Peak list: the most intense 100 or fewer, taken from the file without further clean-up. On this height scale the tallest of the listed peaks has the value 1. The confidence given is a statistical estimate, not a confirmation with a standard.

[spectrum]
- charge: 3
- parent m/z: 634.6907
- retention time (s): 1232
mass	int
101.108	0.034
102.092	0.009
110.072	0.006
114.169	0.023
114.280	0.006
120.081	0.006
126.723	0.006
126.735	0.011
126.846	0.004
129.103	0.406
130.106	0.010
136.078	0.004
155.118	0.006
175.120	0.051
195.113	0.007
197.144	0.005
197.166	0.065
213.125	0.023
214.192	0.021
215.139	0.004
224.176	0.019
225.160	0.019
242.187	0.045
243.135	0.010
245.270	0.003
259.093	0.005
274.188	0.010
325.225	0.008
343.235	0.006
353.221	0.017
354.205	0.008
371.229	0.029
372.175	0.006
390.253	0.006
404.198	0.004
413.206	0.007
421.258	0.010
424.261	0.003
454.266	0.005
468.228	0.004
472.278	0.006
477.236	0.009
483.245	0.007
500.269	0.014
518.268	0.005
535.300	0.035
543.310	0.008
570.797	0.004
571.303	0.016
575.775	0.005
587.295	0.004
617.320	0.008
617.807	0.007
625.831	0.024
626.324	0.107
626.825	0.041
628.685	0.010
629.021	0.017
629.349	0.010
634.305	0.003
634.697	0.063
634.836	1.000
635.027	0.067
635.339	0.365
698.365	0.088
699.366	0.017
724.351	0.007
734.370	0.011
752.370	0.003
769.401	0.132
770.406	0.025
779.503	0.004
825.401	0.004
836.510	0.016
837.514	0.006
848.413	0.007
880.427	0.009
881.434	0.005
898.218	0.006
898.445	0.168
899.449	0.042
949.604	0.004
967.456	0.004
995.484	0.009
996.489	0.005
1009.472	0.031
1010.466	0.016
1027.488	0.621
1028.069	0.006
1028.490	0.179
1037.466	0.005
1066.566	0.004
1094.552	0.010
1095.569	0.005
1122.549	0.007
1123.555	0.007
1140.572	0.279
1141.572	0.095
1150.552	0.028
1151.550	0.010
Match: GREIMHTQLGHQLLLR
Posterior probability: 0.90
Not ruled out: none
Mods: none
Error: +4.5 ppm
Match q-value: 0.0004
From protein: Translation initiation factor IF-3 (infC, A0A1M6F777)
Neutral mass: 1901.050 Da
Identified fragments: 175.12 [y1], 390.25 [y6^2+], 836.51 [y7], 949.60 [y8], 587.30 [b5], 724.35 [b6], 825.40 [b7], 413.21 [b7^2+], 477.24 [b8^2+], 404.20 [b7-H2O^2+], 468.23 [b8-H2O^2+], 628.69 [precursor-H2O^3+], 110.07 [imm. H], 629.02 [precursor-H2O^3+ isotope], 629.35 [precursor-H2O^3+ 2nd isotope], 837.51 [y7 isotope]
Further peaks fit a co-eluting peptide: KIEEAYNFVR/2 at m/z 634.84, with 242.19 [b2], 274.19 [y2], 371.23 [b3], 421.26 [y3], 500.27 [b4], 535.30 [y4], 698.37 [y5], 734.37 [b6], 769.40 [y6], 848.41 [b7], 898.45 [y7], 995.48 [b8], 1027.49 [y8], 1094.55 [b9], 1140.57 [y9]

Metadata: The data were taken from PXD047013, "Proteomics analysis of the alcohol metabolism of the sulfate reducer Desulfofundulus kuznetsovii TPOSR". Sample species: Desulfofundulus sp. TPOSR. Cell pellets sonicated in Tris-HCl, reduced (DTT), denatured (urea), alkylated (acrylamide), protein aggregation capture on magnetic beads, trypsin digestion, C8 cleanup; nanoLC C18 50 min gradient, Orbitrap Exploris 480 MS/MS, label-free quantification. Conditions of this sample: strain: TPOSR (DSM 110707); genome: GCF_011393055.1; material: cells; treatment: lactate (20 mM) as electron donor; time: mid-exponential phase. Protein cleavage by trypsin. Instrument = Orbitrap Exploris 480; fragmentation = HCD.